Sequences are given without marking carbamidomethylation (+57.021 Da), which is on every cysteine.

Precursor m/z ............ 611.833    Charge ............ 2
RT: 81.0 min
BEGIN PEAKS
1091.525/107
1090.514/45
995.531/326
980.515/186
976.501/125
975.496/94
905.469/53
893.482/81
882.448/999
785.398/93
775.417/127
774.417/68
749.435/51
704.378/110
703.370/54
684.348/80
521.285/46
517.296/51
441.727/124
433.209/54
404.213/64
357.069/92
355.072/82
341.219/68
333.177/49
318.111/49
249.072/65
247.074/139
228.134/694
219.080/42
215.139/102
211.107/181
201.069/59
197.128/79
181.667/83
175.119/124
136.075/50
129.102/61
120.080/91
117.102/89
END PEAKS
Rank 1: VQLPTYAFQR
Confidence in the match: secure
Elemental formula: C57H87N15O15
Calculated monoisotopic mass: 1221.6506 Da
Bonds covered: 6 of 9
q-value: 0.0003
Protein: Putative inactive phenolphthiocerol synthesis polyketide synthase type I Pks1 (pks1, P96285)
Observed mass: 1221.651 Da
Matched peaks: 120.08 -> imm F | 136.08 -> imm Y | 175.12 -> y1 | 211.11 -> b2-17 | 228.13 -> b2 | 341.22 -> b3 | 433.21 -> y7-17^2 | 441.73 -> y7^2 | 521.29 -> y4 | 684.35 -> y5 | 785.40 -> y6 | 882.45 -> y7 | 995.53 -> y8

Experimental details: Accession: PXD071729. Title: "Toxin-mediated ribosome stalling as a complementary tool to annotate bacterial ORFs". Species sampled: Mycobacterium tuberculosis H37Rv. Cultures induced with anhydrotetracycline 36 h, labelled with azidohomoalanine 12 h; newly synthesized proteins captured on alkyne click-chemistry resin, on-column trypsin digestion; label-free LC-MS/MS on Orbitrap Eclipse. Proteolytic enzyme: trypsin. Data acquired on Orbitrap Eclipse.